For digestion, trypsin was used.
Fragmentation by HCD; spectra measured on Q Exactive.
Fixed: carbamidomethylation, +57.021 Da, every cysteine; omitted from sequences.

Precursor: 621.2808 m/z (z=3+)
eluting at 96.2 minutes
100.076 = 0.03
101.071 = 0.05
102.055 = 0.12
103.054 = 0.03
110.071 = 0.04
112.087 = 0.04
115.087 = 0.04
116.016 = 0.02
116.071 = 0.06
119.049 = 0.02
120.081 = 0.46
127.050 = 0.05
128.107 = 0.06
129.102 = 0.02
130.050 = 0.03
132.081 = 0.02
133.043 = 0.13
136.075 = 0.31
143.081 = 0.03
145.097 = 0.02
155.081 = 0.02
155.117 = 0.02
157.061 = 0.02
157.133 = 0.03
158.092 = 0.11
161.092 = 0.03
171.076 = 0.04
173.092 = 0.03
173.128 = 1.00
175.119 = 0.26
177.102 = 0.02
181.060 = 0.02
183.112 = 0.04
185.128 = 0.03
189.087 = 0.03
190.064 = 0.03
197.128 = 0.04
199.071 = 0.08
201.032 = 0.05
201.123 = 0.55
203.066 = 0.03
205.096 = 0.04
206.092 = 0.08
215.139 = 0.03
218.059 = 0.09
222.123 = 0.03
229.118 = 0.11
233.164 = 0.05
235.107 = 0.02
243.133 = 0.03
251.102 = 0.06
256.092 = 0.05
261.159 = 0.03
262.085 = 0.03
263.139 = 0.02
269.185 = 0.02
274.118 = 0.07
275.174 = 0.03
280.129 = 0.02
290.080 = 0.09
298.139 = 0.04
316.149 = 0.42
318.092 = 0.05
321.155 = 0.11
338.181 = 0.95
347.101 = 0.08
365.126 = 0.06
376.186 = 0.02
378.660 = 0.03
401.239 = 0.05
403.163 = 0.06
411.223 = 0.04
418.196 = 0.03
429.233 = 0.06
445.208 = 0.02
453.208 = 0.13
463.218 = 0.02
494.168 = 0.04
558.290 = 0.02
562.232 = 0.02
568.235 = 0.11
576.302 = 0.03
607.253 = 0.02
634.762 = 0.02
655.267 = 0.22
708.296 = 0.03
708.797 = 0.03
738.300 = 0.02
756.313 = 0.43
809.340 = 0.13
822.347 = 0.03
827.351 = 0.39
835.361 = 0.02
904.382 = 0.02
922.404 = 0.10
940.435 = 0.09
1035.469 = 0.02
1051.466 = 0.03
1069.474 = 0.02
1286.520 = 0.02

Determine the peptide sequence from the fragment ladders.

The precursor, m/z 621.2808 with charge state 3+, has neutral mass 1860.821 Da.

From the C-terminus, the y series, with water plus one proton (19.018) as its origin:
y1 175.119: +156.101 = R
y2 338.181: +163.062 = Y
y3 453.208: +115.027 = D
y4 568.235: +115.027 = D
y5 655.267: +87.032 = S
y6 756.313: +101.046 = T
y7 827.351: +71.038 = A
y8 940.435: +113.084 = L/I
y9 1069.474: +129.039 = E
y11 1286.520: +217.046 = a gap that may be C(+57.02) + G (this step gives no order)
Subtract the last y ion from the whole peptide (MH+): 575.31 = a gap, left open

Stepping through the b ions from the N-terminus, beginning from a proton (1.007):
b2 201.123: +200.116 = a gap that may be L/I + S, or T + V (this step gives no order)
b3 316.149: +115.026 = D
b4 429.233: +113.084 = L/I
b5 576.302: +147.069 = F

These singly charged ions give only part of the sequence: {200.116}DLF{217.046}ELATSDDYR. Each L may be isoleucine.

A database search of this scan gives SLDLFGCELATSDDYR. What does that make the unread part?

200.116: SL, 200.116 by calculation
217.046: GC[+57.0215], 217.052 by calculation
Total: 1860.820 Da calculated, 1860.821 Da from the precursor.

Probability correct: 0.99
Matched peaks:
* 102.055 = Imm-E
* 112.087 = Imm-R-NH3
* 120.081 = Imm-F
* 133.043 = Imm-C(cam)
* 136.075 = Imm-Y
* 145.097 = internal-AT-CO
* 155.081 = internal-AT-H2O
* 157.133 = internal-LA-CO
* 158.092 = y1-NH3
* 161.092 = internal-TS-CO
* 171.076 = internal-TS-H2O
* 173.092 = internal-AT
* 173.128 = a2
* 175.119 = y1
* 177.102 = internal-FG-CO
* 183.112 = b2-H2O
* 185.128 = internal-LA
* 189.087 = internal-TS
* 190.064 = internal-GC-CO
* 201.123 = b2
* 203.066 = internal-SD
* 205.096 = internal-FG
* 215.139 = internal-EL-CO
* 218.059 = internal-GC
* 229.118 = internal-LD
* 233.164 = internal-LF-CO
* 243.133 = internal-EL
* 261.159 = internal-LF
* 262.085 = internal-CE-CO
* 290.080 = internal-CE
* 298.139 = b3-H2O
* 316.149 = b3
* 318.092 = internal-SDD
* 321.155 = y2-NH3
* 338.181 = y2
* 347.101 = internal-GCE
* 365.126 = internal-FGC
* 376.186 = internal-DLF
* 378.660 = y6^2+
* 401.239 = a4
* 403.163 = internal-CEL
* 411.223 = b4-H2O
* 429.233 = b4
* 453.208 = y3
* 494.168 = internal-FGCE
* 558.290 = b5-H2O
* 568.235 = y4
* 576.302 = b5
* 634.762 = y11-H2O^2+
* 655.267 = y5
* 708.296 = y12-H2O^2+
* 708.797 = y12-H2O^2+ isotope
* 738.300 = y6-H2O
* 756.313 = y6
* 809.340 = y7-H2O
* 822.347 = y14-H2O^2+
* 827.351 = y7
* 904.382 = b8-H2O
* 940.435 = y8
* 1051.466 = y9-H2O
* 1069.474 = y9
* 1286.520 = y11